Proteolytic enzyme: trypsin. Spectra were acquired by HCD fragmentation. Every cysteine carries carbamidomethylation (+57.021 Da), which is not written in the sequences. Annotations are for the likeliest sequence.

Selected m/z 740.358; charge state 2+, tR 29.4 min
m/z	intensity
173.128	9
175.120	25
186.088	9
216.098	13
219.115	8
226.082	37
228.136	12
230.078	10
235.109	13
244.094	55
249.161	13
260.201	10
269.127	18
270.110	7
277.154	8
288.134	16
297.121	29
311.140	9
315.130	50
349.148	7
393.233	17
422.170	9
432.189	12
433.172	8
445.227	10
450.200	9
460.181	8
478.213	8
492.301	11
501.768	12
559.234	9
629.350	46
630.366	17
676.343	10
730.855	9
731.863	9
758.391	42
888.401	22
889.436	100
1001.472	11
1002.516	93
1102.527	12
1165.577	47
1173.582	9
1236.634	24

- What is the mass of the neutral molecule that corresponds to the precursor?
  1478.701 Da [(m/z − 1.00728) × 2].

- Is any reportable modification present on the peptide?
  Negative.

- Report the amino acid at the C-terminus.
  Arginine, i.e. R.

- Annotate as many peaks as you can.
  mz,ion
175.120,y1
492.301,y4
629.350,y5
758.391,y6
889.436,y7
445.227,y7++
1002.516,y8
501.768,y8++
1165.577,y9
1236.634,y10
244.094,b2
315.130,b3
226.082,b2-H2O
297.121,b3-H2O
460.181,b4-H2O
216.098,a2
186.088,int. NA
219.115,int. FA
235.109,int. AY
249.161,int. YL-CO
277.154,int. YL

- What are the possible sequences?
  - ENAYLMEHVFAR: 0.99

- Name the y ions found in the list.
  y1, y4, y5, y6, y7, y8, y9 and y10.

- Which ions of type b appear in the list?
  b2 and b3.

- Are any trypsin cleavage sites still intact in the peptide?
  No, none.